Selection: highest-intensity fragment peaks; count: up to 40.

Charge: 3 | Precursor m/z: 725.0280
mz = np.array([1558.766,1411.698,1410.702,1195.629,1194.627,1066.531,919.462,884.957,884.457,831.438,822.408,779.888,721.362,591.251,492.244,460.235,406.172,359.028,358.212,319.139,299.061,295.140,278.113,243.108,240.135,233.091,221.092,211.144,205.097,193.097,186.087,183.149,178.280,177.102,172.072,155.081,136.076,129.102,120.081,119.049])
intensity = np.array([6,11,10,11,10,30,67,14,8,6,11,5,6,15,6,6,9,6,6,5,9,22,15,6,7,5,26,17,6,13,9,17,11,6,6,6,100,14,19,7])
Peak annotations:
* 120.081 = imm. F
* 136.076 = imm. Y
* 183.149 = internal-PL-CO
* 186.087 = internal-GQ
* 193.097 = a2
* 211.144 = internal-PL
* 221.092 = b2
* 243.108 = internal-GGQ
* 278.113 = b3
* 358.212 = internal-PLF
* 406.172 = b4
* 460.235 = y8++
* 492.244 = internal-FSEK
* 591.251 = y5-NH3
* 721.362 = y6
* 822.408 = y7
* 884.457 = y15++
* 884.957 = y15++ isotope
* 919.462 = y8
* 1066.531 = y9
* 1194.627 = y10
* 1195.629 = y10 isotope
* 1410.702 = y12
* 1411.698 = y12 isotope
Proposed peptide: YGGQPLFSEKFPTLW[Dioxidation]SGAR 0.85
Modifications: dioxidation on W15
Intensity explained: 78%
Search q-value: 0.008
Organism: Mus musculus

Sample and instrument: The sample derives from Mus musculus. The sample was digested using trypsin. Acquisition: HCD on LTQ Orbitrap.